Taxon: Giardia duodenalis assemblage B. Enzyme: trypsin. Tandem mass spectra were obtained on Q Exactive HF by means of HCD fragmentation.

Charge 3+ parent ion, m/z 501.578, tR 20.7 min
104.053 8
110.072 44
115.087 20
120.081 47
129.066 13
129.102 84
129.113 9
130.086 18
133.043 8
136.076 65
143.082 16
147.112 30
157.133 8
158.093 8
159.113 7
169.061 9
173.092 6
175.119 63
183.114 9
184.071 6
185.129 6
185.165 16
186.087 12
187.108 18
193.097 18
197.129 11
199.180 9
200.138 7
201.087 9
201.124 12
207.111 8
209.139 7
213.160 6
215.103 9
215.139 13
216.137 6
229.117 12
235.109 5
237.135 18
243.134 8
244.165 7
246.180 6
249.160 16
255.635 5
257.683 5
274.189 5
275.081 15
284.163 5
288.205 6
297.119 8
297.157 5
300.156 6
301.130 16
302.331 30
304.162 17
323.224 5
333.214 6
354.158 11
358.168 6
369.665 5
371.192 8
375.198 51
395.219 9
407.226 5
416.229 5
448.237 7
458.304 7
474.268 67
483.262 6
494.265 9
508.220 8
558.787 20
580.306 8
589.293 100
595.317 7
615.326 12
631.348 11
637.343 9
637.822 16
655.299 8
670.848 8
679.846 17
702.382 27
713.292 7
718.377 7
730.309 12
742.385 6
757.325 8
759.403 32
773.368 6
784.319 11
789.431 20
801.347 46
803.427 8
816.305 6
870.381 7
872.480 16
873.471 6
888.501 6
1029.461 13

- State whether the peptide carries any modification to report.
  No, nothing to report.

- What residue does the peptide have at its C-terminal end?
  R, that is, arginine.

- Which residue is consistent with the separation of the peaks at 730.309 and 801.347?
  For a gap of 71.038, the match is alanine (A), with residue mass 71.037.

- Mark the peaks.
  175.12 = y1 | 304.16 = y2 | 375.20 = y3 | 474.27 = y4 | 589.29 = y5 | 702.38 = y6 | 580.31 = y10²⁺ | 637.82 = y11²⁺ | 730.31 = b6 | 801.35 = b7 | 1029.46 = b9 | 158.09 = y1-NH3 | 358.17 = y3-NH3 | 713.29 = b6-NH3 | 784.32 = b7-NH3 | 300.16 = ALD internal | 129.11 = immonium R

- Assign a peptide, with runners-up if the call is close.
  NNDRETALDVAER (0.99)

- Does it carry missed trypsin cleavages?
  missed=1; after R4.